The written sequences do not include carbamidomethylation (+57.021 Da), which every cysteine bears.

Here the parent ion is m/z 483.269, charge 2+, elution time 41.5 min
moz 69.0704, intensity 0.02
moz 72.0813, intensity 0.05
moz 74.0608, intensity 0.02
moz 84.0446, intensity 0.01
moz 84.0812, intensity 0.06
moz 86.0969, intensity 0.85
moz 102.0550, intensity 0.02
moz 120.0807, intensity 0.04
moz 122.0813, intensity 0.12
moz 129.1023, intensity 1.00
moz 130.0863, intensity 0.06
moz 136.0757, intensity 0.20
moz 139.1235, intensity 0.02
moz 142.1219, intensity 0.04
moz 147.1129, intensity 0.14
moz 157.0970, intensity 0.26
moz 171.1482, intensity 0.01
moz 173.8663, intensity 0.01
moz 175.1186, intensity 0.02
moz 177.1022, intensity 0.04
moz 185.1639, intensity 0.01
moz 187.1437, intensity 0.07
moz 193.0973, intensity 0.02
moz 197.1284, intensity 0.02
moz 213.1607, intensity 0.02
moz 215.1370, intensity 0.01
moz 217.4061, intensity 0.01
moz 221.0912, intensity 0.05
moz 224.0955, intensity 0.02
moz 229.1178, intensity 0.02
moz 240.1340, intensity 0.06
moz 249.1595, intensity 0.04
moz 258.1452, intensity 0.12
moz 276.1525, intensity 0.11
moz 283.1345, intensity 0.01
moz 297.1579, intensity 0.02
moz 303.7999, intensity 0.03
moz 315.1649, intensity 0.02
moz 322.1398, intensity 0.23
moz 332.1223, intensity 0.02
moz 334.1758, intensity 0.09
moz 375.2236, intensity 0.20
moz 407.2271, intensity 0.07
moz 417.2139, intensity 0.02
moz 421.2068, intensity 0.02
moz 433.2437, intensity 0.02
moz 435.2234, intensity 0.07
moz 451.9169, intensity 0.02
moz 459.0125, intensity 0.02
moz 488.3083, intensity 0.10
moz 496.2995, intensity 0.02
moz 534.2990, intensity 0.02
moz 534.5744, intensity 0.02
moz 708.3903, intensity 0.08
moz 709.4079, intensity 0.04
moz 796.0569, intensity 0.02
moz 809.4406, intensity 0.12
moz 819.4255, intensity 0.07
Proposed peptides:
1. [+43.0058]-LTGYIVEK, 30%
2. [+43.0058]-ITGYLVEK, 30%
3. [+43.0058]-ITGYIVEK, 30%
Leucine and isoleucine cannot be told apart here.
Ions assigned, assuming the first:
* 72.0813 = immonium V
* 74.0608 = immonium T
* 84.0446 = immonium E-H2O
* 84.0812 = immonium K-NH3
* 86.0969 = immonium L/I
* 102.0550 = immonium E
* 129.1023 = a1
* 130.0863 = y1-NH3
* 136.0757 = immonium Y
* 147.1129 = y1
* 157.0970 = b1
* 185.1639 = IV-CO internal
* 193.0973 = GY-CO internal
* 213.1607 = IV internal
* 221.0912 = GY internal
* 229.1178 = VE internal
* 240.1340 = b2-H2O
* 258.1452 = b2
* 276.1525 = y2
* 297.1579 = b3-H2O
* 315.1649 = b3
* 322.1398 = TGY internal
* 334.1758 = GYI internal
* 375.2236 = y3
* 433.2437 = GYIV internal
* 435.2234 = TGYI internal
* 488.3083 = y4
* 708.3903 = y6
* 809.4406 = y7
* 819.4255 = b7

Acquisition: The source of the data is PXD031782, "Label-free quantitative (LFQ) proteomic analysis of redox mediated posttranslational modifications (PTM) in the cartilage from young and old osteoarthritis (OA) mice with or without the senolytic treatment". Sample from Mus musculus. Conditions of this sample: strain: C57BL/6; material: knee joint cartilage; health: osteoarthritis (anterior cruciate ligament transection). Proteins were digested with trypsin. Recorded on Q Exactive HF.